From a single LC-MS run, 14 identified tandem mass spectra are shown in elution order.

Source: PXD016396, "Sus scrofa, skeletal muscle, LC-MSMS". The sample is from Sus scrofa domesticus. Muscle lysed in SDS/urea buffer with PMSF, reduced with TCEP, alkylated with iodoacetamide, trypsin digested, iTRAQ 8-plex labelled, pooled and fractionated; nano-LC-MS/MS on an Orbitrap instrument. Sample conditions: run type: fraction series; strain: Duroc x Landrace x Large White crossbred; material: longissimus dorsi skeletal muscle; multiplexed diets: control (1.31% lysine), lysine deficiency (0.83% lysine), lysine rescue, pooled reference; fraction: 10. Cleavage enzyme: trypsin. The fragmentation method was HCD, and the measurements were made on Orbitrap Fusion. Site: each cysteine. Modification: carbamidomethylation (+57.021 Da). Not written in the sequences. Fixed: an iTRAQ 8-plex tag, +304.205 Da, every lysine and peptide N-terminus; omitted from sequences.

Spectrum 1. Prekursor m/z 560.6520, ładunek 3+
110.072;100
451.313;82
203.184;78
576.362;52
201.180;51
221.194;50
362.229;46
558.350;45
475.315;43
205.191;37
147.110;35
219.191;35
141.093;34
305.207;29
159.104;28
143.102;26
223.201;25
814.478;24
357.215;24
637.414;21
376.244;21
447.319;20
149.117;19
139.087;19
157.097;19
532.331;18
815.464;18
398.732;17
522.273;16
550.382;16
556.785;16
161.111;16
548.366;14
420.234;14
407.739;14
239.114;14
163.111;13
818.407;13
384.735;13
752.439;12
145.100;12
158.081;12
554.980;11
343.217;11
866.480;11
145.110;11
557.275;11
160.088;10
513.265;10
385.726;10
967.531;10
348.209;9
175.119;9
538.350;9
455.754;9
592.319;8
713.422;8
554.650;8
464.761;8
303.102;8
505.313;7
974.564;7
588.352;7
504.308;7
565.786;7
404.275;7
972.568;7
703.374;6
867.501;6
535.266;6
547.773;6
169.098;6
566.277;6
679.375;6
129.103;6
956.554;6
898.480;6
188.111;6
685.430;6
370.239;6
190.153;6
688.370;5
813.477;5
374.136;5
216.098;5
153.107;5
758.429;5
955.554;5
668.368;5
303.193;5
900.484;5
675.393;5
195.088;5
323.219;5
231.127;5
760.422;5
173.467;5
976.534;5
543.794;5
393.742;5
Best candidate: GLTHTNDSVK
Certainty: almost certain, 99%
Labelled peaks:
ion	m/z
H immonium	110.07
int TN	216.10
int TH	239.11
b4-18^2	348.21
b4^2	357.22
b1	362.23
b5-18^2	398.73
b5^2	407.74
a2	447.32
y1	451.31
b6-18^2	455.75
b6^2	464.76
b2	475.32
b7-18^2	513.27
b7^2	522.27
y7-18^2	543.79
a3	548.37
y2	550.38
prec-18^3	554.65
prec-17^3	554.98
b8-18^2	556.79
b8-17^2	557.28
b3-18	558.35
b8^2	565.79
b3	576.36
y3	637.41
a4	685.43
b4	713.42
y4	752.44
b5	814.48
y5	866.48
y6	967.53

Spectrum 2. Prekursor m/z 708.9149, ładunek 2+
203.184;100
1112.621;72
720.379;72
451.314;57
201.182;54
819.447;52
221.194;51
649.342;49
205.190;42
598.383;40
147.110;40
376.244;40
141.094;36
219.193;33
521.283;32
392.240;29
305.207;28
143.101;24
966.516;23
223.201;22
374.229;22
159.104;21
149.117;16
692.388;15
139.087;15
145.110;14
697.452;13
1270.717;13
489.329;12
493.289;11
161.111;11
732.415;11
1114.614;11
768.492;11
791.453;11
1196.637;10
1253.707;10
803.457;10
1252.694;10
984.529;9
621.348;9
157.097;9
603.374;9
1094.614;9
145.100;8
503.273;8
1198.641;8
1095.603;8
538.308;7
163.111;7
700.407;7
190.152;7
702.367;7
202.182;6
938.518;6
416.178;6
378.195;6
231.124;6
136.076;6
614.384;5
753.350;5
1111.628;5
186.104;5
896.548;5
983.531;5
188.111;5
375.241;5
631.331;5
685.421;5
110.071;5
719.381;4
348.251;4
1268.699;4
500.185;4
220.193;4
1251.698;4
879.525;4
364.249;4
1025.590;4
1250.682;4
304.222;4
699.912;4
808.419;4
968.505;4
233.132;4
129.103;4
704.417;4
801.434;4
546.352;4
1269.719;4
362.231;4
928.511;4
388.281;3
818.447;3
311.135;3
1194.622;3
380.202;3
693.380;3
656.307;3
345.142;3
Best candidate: AINEAYK
Certainty: highly likely, 90%
Labelled peaks:
ion	m/z
Y immonium	136.08
a1	348.25
b1	376.24
y1	451.31
b2	489.33
b3	603.37
y2	614.38
y3	685.42
prec-18^2	699.91
prec-17^2	700.41
a4	704.42
b4	732.42
b5	803.46
y5	928.51
a6	938.52
b6	966.52

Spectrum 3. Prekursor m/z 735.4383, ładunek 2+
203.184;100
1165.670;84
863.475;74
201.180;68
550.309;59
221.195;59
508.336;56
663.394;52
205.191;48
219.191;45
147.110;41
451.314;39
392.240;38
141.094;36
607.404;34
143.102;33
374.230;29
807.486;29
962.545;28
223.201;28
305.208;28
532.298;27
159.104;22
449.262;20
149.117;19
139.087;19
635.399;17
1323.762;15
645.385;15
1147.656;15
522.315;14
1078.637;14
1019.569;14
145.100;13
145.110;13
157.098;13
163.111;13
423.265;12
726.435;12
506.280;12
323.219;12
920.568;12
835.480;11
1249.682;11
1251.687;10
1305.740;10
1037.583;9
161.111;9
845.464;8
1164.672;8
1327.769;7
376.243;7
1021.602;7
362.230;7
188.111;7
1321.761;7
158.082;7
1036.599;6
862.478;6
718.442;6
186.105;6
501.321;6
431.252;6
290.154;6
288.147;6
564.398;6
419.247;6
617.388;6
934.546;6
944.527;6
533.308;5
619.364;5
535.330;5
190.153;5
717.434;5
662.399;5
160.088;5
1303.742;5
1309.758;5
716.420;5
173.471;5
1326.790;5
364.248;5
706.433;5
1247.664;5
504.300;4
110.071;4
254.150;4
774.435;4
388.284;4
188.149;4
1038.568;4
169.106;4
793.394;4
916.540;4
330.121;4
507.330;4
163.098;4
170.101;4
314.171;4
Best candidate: SGTIAEVGK
Certainty: almost certain, 99%
Labelled peaks:
ion	m/z
int IAE	314.17
a1	364.25
b1	392.24
b2-18	431.25
b2	449.26
y1	451.31
y2	508.34
a3	522.32
b3-18	532.30
b3	550.31
y3	607.40
a4	635.40
b4-18	645.39
b4	663.39
b5-18	716.42
y4-18	718.44
prec-18^2	726.44
y5	807.49
a6	835.48
b6-18	845.46
b6	863.48
y6	920.57
a7	934.55
b7-18	944.53
b7	962.55
b8	1019.57
y7	1021.60
y8	1078.64

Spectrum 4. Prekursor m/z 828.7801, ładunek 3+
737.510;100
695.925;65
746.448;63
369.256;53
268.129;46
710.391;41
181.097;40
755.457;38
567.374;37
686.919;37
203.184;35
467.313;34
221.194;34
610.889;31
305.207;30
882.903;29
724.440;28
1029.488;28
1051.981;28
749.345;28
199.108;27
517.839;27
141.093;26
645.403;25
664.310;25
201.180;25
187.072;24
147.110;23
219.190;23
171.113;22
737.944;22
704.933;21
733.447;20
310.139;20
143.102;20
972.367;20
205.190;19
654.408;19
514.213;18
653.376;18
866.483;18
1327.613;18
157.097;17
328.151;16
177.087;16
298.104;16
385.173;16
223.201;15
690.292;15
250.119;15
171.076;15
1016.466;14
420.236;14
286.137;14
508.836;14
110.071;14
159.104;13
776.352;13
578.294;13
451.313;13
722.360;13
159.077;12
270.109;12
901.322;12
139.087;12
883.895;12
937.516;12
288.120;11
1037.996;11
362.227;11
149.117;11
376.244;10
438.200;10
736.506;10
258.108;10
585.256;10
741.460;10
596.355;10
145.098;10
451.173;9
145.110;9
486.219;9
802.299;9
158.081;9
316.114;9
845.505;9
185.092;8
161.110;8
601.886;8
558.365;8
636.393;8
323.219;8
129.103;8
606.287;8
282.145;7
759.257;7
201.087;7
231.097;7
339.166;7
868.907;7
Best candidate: KPVTVSSTTPTSPTEGEAS
Certainty: almost certain, 99%
Labelled peaks:
ion	m/z
y2-18	159.08
y2	177.09
int GEA	258.11
int PTS-18	268.13
int PTS	286.14
y3-18	288.12
int EGE-18	298.10
int PTE-18	310.14
int EGE	316.11
int PTE	328.15
b1^2	369.26
int PTEG	385.17
b3^2	467.31
b4-18^2	508.84
int PTEGE	514.21
b4^2	517.84
b5-18^2	558.37
b5^2	567.37
b6-18^2	601.89
b6^2	610.89
b7-18^2	645.40
b7^2	654.41
y7	690.29
b8-18^2	695.93
b8^2	704.93
b1	737.51
b9-18^2	746.45
b9^2	755.46
b11-18^2	845.51

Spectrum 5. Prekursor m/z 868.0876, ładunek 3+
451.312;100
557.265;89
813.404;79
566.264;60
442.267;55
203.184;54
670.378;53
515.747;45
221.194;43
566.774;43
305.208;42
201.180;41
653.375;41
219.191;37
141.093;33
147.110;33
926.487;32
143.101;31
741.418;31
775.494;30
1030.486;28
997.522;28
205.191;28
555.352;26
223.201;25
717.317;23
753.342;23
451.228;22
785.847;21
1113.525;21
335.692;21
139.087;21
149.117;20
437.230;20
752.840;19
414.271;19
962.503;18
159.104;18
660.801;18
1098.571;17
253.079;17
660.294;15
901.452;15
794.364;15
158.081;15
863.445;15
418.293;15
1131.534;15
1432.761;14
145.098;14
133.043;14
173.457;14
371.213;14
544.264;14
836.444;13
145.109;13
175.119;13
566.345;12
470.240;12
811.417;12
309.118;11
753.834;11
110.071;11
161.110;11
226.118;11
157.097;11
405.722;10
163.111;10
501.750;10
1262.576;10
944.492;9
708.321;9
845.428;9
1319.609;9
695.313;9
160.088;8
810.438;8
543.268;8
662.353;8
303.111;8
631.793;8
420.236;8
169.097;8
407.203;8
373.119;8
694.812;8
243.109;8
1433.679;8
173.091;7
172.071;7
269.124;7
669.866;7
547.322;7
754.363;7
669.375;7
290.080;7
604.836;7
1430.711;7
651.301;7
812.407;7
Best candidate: HLDACETMGNATAICSDK
Certainty: almost certain, 99%
Labelled peaks:
ion	m/z
H immonium	110.07
C(cam) immonium	133.04
int GN	172.07
int AT	173.09
int GNA	243.11
int CE	290.08
int MGN	303.11
b3^2	335.69
b4^2	371.21
y4^2	407.20
a1	414.27
b1	442.27
b5^2	451.23
y1	451.31
b6^2	515.75
b2	555.35
b7-18^2	557.27
b7^2	566.26
y2	566.35
b8^2	631.79
b9-18^2	651.30
y3	653.38
b9^2	660.29
b9^2+i	660.80
b3	670.38
b10-18^2	708.32
b10^2	717.32
b4	741.42
b11^2	752.84
b11^2+i	753.34
b12-18^2	794.36
y4	813.40
b5	901.45
y5	926.49
y6	997.52
b6	1030.49
y7	1098.57
b7-18	1113.53
b7	1131.53
b8	1262.58
b9	1319.61

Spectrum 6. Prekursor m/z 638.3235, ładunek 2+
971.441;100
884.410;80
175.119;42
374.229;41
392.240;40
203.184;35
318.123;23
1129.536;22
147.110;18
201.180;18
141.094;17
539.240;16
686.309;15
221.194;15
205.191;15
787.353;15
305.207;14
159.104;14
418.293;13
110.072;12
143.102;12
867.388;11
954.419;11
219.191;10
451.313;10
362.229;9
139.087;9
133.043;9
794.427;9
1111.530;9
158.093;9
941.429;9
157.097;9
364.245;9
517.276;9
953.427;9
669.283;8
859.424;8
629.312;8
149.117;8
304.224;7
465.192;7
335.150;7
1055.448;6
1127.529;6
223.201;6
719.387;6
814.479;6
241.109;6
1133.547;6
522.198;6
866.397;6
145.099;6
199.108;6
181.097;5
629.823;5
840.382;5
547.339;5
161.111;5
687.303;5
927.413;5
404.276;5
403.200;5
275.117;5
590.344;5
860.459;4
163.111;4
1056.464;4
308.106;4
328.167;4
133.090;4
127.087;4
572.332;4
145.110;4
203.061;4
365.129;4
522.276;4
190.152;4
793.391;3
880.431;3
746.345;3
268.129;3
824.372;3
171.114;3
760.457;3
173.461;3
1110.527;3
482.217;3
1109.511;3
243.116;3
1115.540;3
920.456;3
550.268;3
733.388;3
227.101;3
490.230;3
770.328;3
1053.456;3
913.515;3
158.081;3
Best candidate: SPTFGFCR
Certainty: almost certain, 99%
Labelled peaks:
ion	m/z
C(cam) immonium	133.04
y1-17	158.09
y1	175.12
y2-17	318.12
y2	335.15
a1	364.25
int GFC	365.13
b1	392.24
int PTFG	403.20
y3-17	465.19
y3	482.22
y4	539.24
int PTFGF	550.27
b3-18	572.33
b3	590.34
y5-17	669.28
y5	686.31
y6-17	770.33
y6	787.35
b5	794.43
y7-18	866.40
y7-17	867.39
y7	884.41

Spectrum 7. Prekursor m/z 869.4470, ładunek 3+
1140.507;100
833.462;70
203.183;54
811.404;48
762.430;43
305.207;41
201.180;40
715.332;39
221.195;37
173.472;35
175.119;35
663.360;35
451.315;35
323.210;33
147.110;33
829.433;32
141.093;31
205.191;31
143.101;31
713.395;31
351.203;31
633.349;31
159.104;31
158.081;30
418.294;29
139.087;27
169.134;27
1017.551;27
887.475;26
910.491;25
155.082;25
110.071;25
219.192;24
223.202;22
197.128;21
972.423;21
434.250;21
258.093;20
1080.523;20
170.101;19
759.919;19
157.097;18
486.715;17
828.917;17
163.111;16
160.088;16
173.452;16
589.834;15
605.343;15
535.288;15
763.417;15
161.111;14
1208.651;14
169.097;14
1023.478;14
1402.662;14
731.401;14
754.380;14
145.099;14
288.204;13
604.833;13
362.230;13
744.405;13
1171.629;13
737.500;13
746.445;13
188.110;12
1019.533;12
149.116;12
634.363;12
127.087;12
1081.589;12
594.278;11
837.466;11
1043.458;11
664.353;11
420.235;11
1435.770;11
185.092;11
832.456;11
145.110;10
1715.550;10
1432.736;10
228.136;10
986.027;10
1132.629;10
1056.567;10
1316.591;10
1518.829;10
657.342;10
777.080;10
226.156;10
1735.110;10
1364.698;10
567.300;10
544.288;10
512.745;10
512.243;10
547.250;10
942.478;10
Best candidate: ETQVAPSPGPVVPAPCPAQEDR
Certainty: almost certain, 99%
Labelled peaks:
ion	m/z
y1	175.12
int PGPV	351.20
b1	434.25
y8^2	486.72
int PSPGPV	535.29
y4	547.25
b3	663.36
y6	715.33
b4-18	744.41
b4	762.43
b5	833.46
y8	972.42
b7	1017.55
y9	1043.46
y10	1140.51
b9	1171.63

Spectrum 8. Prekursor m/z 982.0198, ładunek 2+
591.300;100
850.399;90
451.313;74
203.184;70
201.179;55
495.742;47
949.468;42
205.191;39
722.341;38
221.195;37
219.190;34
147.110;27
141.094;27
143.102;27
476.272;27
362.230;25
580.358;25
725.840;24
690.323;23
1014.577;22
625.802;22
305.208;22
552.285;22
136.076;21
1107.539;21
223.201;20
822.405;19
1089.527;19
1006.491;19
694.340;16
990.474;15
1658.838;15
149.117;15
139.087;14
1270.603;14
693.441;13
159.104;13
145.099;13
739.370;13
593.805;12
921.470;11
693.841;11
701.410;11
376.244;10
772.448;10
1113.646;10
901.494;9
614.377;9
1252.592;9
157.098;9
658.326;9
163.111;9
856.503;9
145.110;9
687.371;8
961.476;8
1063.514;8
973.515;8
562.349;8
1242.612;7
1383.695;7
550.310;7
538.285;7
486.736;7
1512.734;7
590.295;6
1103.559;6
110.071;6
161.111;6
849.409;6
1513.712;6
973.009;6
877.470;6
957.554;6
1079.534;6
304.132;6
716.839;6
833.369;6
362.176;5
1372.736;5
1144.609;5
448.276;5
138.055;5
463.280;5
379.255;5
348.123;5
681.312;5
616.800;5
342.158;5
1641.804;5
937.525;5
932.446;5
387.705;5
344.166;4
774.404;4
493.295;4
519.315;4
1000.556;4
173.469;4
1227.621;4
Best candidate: GNDMQVGTYIEK
Certainty: almost certain, 99%
Labelled peaks:
ion	m/z
Y immonium	136.08
int VG	157.10
b1	362.23
a2	448.28
y1	451.31
b2	476.27
y2-18	562.35
y2	580.36
b3	591.30
y3	693.44
b4	722.34
a5	822.41
b5-17	833.37
b5	850.40
y4	856.50
a6	921.47
b6-17	932.45
b6	949.47
y5	957.55
prec-18^2	973.01
prec-17^2	973.52
b7	1006.49
y6	1014.58
a8	1079.53
b8-18	1089.53
b8	1107.54
y7	1113.65
b9-18	1252.59
b9	1270.60
y9	1372.74
b10	1383.70
b11	1512.73
Probably co-isolated: ASSHSTDLM(+15.99)EAMAM(+15.99)GSVEASYK (3+, m/z 981.80): b2 463.28, b3 550.31, y2 614.38, b4 687.37, y3 701.41, y4 772.45, b5 774.40, y5 901.49, b7 990.47, y6 1000.56, b8 1103.56, y8 1144.61

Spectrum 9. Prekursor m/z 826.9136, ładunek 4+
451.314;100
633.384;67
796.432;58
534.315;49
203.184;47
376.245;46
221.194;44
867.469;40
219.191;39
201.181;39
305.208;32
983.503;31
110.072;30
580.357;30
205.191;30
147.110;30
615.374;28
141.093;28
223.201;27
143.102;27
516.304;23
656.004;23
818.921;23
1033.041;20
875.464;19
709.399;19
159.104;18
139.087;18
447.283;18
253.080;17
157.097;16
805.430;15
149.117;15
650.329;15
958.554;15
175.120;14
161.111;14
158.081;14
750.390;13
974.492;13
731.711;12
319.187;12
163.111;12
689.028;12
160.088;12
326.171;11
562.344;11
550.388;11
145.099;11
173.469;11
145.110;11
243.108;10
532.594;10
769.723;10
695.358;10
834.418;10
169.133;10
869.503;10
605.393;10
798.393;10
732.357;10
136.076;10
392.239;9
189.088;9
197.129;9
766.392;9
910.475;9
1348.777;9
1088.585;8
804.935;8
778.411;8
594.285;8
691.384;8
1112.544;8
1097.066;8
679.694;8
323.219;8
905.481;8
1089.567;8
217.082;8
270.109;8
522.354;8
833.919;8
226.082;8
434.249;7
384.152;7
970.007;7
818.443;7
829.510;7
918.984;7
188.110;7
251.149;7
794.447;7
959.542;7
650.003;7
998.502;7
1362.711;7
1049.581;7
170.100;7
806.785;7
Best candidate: AASVPVEFQEHHLSEVQNMASEEK
Certainty: almost certain, 99%
Labelled peaks:
ion	m/z
H immonium	110.07
int VP-28	169.13
int VP	197.13
int SE	217.08
int QN	243.11
int HL	251.15
int PVE	326.17
b1	376.25
b2	447.28
y1	451.31
b3-18	516.30
b3	534.32
y2-18	562.34
y2	580.36
a4	605.39
b4-18	615.37
b4	633.38
b15^3	656.00
b16^3	689.03
y3-18	691.38
y3	709.40
b17^3	731.71
b11^2	750.39
b18^3	769.72
y4-18	778.41
y4	796.43
b12^2	818.92
b6	829.51
y5	867.47
b13^2	875.46
b14-17^2	910.48
b14^2	918.98
b7	958.55
b15-18^2	974.49
b15^2	983.50
y6	998.50
b16^2	1033.04
b17^2	1097.07
y7	1112.54
b10	1362.71

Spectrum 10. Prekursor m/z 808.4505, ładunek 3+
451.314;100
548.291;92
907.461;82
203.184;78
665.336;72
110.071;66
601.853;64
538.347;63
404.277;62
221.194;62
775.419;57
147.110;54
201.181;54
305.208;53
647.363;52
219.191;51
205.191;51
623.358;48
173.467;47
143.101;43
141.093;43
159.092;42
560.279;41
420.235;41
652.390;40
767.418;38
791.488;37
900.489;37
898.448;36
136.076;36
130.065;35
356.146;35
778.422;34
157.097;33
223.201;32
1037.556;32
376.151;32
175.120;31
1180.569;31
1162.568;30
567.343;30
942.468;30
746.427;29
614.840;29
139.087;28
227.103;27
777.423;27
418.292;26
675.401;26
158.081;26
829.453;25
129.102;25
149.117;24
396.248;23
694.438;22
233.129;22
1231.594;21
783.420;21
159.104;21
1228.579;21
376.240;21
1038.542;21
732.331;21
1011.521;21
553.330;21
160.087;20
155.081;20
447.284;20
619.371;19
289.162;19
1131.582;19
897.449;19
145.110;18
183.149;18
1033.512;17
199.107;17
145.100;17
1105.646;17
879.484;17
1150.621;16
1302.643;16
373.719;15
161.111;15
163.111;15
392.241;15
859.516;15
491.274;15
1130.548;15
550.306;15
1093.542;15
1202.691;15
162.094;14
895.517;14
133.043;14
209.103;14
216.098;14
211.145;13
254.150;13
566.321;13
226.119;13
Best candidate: AAVEALQSQALHATSQQPLR
Certainty: highly likely, 90%
Labelled peaks:
ion	m/z
H immonium	110.07
y1	175.12
b2	447.28
b4	675.40
b5	746.43
y7	829.45
b6	859.52
y8	900.49
b17-17^2	1011.52
y9	1037.56
y10	1150.62
b9	1202.69

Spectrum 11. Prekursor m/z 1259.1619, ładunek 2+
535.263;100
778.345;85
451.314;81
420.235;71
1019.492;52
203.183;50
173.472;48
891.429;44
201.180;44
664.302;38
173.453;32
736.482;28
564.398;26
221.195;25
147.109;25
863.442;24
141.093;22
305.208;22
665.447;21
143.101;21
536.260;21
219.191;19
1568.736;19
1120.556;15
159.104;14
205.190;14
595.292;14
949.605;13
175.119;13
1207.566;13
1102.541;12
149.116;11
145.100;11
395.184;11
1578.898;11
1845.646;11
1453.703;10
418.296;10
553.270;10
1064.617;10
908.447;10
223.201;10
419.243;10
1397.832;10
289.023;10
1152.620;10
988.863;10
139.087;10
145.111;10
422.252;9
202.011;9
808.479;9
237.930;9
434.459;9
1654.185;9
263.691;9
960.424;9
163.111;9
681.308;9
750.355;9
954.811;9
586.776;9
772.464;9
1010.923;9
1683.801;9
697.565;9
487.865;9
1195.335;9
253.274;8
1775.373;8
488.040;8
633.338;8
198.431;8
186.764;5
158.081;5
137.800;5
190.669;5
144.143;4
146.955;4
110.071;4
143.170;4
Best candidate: DDENLQTSFVDNVATLK
Certainty: almost certain, 99%
Labelled peaks:
ion	m/z
whole tag	305.21
b1	420.24
y1	451.31
b2	535.26
y2	564.40
b3	664.30
y3	665.45
y4	736.48
a4	750.36
b4	778.35
b5	891.43
y6	949.61
b6	1019.49
y7	1064.62
b7-18	1102.54
b8	1207.57
b10	1453.70
b11	1568.74

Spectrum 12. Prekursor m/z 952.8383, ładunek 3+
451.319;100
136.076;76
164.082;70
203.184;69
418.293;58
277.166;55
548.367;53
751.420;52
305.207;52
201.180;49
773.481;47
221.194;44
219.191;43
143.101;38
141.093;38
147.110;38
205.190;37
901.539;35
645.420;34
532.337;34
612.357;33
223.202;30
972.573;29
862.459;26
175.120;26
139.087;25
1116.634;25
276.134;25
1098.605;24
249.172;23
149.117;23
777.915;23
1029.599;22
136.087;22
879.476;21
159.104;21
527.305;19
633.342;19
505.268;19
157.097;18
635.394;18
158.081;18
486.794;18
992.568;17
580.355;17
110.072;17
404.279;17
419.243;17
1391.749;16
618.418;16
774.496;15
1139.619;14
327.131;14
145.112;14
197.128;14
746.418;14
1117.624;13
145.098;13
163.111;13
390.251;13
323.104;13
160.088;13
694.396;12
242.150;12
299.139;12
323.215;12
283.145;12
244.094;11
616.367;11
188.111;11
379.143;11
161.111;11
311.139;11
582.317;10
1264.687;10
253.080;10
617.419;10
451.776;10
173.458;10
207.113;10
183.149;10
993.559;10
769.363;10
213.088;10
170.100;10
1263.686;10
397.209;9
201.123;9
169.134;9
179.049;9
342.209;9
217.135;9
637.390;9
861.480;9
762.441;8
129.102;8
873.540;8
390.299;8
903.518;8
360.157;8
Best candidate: LNLQQAGSFQYYFLQGNEK
Certainty: almost certain, 99%
Labelled peaks:
ion	m/z
Y immonium	136.08
a1	390.30
b1	418.29
y1	451.32
b2	532.34
y2	580.36
a3	617.42
b3	645.42
y3	694.40
y4	751.42
b4	773.48
y5-18	861.48
y5-17	862.46
a5	873.54
y5	879.48
b5	901.54
b6	972.57
y6	992.57
b7	1029.60
b8-18	1098.61
b8	1116.63
y7	1139.62
b9	1263.69
b9+i	1264.69
b10	1391.75

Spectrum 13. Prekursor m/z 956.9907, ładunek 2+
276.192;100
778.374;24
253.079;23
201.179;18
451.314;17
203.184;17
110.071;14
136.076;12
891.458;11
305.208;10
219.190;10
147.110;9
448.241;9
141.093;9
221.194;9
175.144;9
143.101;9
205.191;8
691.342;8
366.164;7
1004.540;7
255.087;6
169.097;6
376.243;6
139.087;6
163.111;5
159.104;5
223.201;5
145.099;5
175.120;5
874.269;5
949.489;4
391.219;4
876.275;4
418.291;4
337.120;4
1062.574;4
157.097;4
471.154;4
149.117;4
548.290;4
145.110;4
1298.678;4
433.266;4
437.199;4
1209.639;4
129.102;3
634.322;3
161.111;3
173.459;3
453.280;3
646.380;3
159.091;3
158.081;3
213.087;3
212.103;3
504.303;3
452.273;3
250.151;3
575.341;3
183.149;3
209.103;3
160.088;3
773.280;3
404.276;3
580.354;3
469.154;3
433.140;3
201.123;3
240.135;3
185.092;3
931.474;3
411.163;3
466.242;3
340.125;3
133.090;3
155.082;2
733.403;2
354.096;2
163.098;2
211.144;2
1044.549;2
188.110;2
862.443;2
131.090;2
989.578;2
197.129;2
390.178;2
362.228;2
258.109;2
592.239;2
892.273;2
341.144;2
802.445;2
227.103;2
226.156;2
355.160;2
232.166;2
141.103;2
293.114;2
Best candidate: AGAAASESLFISNHAY
Certainty: highly likely, 90%
Labelled peaks:
ion	m/z
H immonium	110.07
Y immonium	136.08
whole tag	305.21
b1	376.24
y3	390.18
b2	433.27
b3	504.30
b4	575.34
b5	646.38
b6	733.40
b7	862.44
b8-18	931.47
b8	949.49
b9-18	1044.55
b9	1062.57
b10	1209.64

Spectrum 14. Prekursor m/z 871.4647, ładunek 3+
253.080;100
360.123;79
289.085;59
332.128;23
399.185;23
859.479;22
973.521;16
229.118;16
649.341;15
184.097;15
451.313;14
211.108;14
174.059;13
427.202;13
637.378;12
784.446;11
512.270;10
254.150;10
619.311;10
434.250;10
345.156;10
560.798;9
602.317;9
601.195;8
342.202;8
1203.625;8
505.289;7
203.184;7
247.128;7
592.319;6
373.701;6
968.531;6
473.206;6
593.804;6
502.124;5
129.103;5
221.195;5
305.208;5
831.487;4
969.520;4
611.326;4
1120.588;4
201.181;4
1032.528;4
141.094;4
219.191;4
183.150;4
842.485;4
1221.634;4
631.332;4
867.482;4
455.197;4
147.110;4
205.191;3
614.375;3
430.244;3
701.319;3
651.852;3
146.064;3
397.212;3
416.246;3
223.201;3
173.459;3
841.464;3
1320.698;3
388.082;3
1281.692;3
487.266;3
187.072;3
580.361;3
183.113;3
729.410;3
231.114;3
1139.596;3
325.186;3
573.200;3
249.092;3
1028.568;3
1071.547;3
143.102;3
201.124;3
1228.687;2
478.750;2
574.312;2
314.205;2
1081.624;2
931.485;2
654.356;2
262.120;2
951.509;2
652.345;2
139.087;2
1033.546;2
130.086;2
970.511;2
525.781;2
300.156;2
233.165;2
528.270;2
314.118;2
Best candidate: EASGPINFTVFLTM(+15.99)FGEK
Certainty: almost certain, 99%
Labelled peaks:
ion	m/z
b1	434.25
y1	451.31
b2	505.29
b3-18	574.31
y2	580.36
b3	592.32
b4-18	631.33
y3	637.38
b4	649.34
y4	784.45
a6	831.49
b6-18	841.46
b6	859.48
y5-64	867.48
y5	931.49
y6-64	968.53
b7	973.52
y6	1032.53
b8	1120.59
b9-18	1203.63
b9	1221.63
y8-64	1228.69
b10	1320.70